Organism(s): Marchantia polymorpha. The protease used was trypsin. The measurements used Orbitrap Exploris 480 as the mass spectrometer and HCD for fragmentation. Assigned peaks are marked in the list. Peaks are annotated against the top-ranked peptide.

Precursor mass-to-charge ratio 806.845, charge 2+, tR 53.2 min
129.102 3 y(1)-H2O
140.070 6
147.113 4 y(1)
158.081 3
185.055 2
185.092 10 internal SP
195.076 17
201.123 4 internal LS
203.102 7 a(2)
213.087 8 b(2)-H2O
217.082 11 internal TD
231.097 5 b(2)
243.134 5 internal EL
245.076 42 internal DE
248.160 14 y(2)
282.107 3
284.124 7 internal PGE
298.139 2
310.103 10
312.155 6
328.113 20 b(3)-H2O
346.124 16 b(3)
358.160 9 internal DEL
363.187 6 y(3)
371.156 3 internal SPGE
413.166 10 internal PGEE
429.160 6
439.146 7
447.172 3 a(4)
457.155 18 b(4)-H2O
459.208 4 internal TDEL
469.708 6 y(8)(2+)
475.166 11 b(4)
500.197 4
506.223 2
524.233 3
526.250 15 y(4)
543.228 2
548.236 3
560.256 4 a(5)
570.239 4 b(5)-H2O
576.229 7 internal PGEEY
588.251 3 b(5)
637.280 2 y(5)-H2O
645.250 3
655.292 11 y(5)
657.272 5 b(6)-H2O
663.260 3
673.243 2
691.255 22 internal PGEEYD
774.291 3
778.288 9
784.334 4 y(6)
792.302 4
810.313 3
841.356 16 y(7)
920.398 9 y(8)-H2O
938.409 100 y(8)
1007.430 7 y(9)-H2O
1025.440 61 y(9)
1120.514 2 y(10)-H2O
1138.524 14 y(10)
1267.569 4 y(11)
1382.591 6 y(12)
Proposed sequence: ETDELSPGEEYDTK (very strong, 99%)
PTMs: none
Monoisotopic mass: 1611.6788 Da
Share of listed intensity explained: 83%
Bond coverage: 12 of 13
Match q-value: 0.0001
From protein: Uncharacterized protein (AXG93_4831s1400, A0A176W8N4)
Location: 231-244
Protein's organism: Marchantia polymorpha
Observed mass: 1611.675 Da
Order not fixed by the main ion series: E1-T2